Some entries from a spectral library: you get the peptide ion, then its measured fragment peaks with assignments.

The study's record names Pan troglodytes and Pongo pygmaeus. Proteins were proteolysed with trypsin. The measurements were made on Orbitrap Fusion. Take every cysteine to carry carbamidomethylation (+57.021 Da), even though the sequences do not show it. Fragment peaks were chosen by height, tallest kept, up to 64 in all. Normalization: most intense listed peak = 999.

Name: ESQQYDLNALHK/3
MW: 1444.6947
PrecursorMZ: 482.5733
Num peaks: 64
101.072 286 immonium Q
102.056 100 a1
126.055 245
130.087 90 y1-NH3
136.076 262 immonium Y
147.113 327 y1
171.076 464
181.062 92
189.089 99 a2
199.075 657 b2-H2O
201.127 84
216.098 123 internal SQ
240.101 254
251.103 84
257.123 90
264.137 79
266.165 128
279.102 288
284.172 318 y2
284.186 104
309.120 787
327.123 415
327.138 377
344.155 166 internal SQQ
390.131 95
397.258 197 y3
407.158 101 internal QYD
438.168 96
455.200 107
456.186 108
468.295 541 y4
487.263 999 y8++
501.164 139
518.196 136
543.266 203
565.314 274 y5-NH3
582.327 380
582.343 846 y5
606.315 129 y10-H2O++
618.252 84 b5-H2O
678.405 118 y6-NH3
695.424 614 y6
695.438 158
751.290 101 b6
810.438 833
810.451 527 y7
810.494 84
973.510 195 y8
974.540 86
1066.508 91
1083.561 370 y9-H2O
1084.540 839 y9-NH3
1101.574 87 y9
1101.580 263
1195.570 466
1195.621 94
1211.628 168 y10-H2O
1212.624 757 y10-NH3
1213.588 282
1264.623 96
1299.646 95 y11-NH3
1316.663 97 y11
1375.653 79
1392.672 123
Reliability: near certain, 99%